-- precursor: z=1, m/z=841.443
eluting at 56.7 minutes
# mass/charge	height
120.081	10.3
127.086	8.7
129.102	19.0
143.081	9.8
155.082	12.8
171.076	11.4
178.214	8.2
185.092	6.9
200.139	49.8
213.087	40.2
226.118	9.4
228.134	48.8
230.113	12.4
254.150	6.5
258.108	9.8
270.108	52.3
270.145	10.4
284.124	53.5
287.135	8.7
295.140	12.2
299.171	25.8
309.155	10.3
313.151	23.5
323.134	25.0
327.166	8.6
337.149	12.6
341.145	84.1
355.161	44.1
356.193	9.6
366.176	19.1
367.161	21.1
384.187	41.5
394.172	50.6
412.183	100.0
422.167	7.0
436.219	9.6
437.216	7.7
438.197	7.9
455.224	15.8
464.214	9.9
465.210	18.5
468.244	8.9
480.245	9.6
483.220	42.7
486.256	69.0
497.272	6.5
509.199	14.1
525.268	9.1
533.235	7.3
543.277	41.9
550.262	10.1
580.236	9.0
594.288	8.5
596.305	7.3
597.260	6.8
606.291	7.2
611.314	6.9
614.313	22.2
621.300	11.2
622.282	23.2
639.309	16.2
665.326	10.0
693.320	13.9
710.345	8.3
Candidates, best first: {"NIAGPDAAL": "very high"}
PTMs: none | Elemental formula: C36H60N10O13 | Theoretical neutral mass: 840.4341 Da | Matched intensity: 49% | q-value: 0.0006 | From protein: Neuroblast differentiation-associated protein AHNAK (AHNAK, Q09666) | Location: 5063-5071 | Taxon: Homo sapiens | Measured neutral mass: 840.436 Da | Residues whose order the peaks leave open: N1-I2, P5-A7
Peak assignments: y5 486.26; y6 543.28; y7 614.31; b2 228.13; b3 299.17; b4 356.19; b7 639.31; b8 710.35; y5-18 468.24; y6-18 525.27; y7-18 596.31; b5-17 436.22; b6-18 550.26; b7-18 621.30; b7-17 622.28; b8-17 693.32; a2 200.14; a7 611.31; AGP internal 226.12; DAA internal 258.11; GPD internal 270.11; PDA internal 284.12; AGPD internal 341.15; PDAA internal 355.16

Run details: The biological material was derived from Homo sapiens. The sample: extract: HLA-I bound peptides (immunoprecipitation). The peptides went into the measurement without being digested by a protease. The instrument was Orbitrap Fusion Lumos, and the fragmentation method was HCD.